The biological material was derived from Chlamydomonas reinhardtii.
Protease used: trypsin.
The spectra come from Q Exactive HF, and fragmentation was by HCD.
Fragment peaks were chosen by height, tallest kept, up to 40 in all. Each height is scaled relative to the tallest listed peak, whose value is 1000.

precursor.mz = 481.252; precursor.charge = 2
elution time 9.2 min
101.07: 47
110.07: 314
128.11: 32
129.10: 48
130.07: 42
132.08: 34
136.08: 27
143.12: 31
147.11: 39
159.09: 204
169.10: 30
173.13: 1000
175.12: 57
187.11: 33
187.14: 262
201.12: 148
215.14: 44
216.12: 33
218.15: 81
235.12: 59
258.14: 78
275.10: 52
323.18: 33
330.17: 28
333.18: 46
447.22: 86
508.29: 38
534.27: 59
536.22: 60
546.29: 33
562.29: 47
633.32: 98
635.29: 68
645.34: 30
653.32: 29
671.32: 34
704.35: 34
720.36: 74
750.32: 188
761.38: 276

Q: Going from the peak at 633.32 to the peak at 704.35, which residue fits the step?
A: Gap 71.03: alanine (A), residue mass 71.04.

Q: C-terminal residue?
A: That is lysine (K).

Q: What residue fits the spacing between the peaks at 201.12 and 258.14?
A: Difference 57.02, in line with glycine (G) (residue mass 57.02).

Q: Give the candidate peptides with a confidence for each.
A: SLGASVNDAK
Reliability: firm

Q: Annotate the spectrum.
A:
- a2, 173.13
- y8, 761.38
- b2, 201.12
- y6, 633.32
- y4, 447.22
- y2, 218.15
- b3, 258.14
- y1-H2O, 129.10
- y3, 333.18
- y1, 147.11
- y7, 704.35
- int SV, 187.11
- y5, 546.29
- int SV-H2O, 169.10